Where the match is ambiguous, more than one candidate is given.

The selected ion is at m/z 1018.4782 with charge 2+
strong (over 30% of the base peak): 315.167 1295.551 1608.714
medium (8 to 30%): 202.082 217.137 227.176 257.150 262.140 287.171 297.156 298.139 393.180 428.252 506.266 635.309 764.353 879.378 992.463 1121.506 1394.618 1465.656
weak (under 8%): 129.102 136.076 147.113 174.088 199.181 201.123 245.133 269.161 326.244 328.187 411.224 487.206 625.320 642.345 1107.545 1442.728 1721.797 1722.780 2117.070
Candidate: NSLIE[+14.0157]AVC[+71.0371]ELDEELMDK
ID confidence: possible
Next best: nothing close
Observed mass: 2034.942 Da
Annotated peaks: y1 at 147.113 | y2 at 262.140 | y3 at 393.180 | y4 at 506.266 | y5 at 635.309 | y6 at 764.353 | y7 at 879.378 | y8 at 992.463 | y9 at 1121.506 | y10 at 1295.551 | y11 at 1394.618 | y12 at 1465.656 | y13 at 1608.714 | y14 at 1721.797 | b2 at 202.082 | b3 at 315.167 | b4 at 428.252 | b6 at 642.345 | y1-18 at 129.102 | b3-18 at 297.156 | b3-17 at 298.139 | b4-17 at 411.224 | b6-17 at 625.320 | a2 at 174.088 | a3 at 287.171 | int. LI-28 at 199.181 | int. SL at 201.123 | int. LM-28 at 217.137 | int. LI at 227.176 | int. LM at 245.133 | int. IE[+14.0157] at 257.150 | int. IE[+14.0157]A at 328.187 | int. ELDE at 487.206

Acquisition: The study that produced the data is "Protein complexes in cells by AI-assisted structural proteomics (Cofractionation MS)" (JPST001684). The biological source of the sample is Bacillus subtilis subsp. subtilis str. 168. Enzyme: trypsin. The experiment used Q Exactive as its mass spectrometer.